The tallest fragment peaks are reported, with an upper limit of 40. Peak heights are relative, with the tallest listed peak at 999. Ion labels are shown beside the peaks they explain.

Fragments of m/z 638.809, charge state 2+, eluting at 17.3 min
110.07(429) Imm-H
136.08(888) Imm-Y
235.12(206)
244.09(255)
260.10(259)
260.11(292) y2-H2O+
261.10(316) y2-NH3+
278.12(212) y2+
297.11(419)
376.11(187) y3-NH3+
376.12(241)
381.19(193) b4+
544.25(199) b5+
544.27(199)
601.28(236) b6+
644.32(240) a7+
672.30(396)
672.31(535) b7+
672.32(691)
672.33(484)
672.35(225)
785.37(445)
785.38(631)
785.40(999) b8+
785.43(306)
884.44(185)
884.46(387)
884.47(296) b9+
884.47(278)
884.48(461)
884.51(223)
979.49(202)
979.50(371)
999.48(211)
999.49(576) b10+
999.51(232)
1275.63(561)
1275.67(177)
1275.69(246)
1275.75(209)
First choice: AATHYGAIVDQM, 99%
Elemental formula: C55H85N15O18S; Cleavages seen: 7 of 11; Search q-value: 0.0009; Protein's organism: Homo sapiens; Stretches of unproven order: A1-H4, Q11-M12

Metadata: The specimen is from Homo sapiens. Conditions of this sample: run type: fraction series; strain: IHW09063; material: HLA-homozygous B lymphoblastoid cells; medium: RPMI with 15% fetal bovine serum and sodium pyruvate; extract: HLA-DQ-bound peptides (SPVL3 antibody affinity eluate); fraction: RP-HPLC fraction 20. Was there a digestion step? No, the peptides were measured without protease treatment. Acquired on TripleTOF 5600.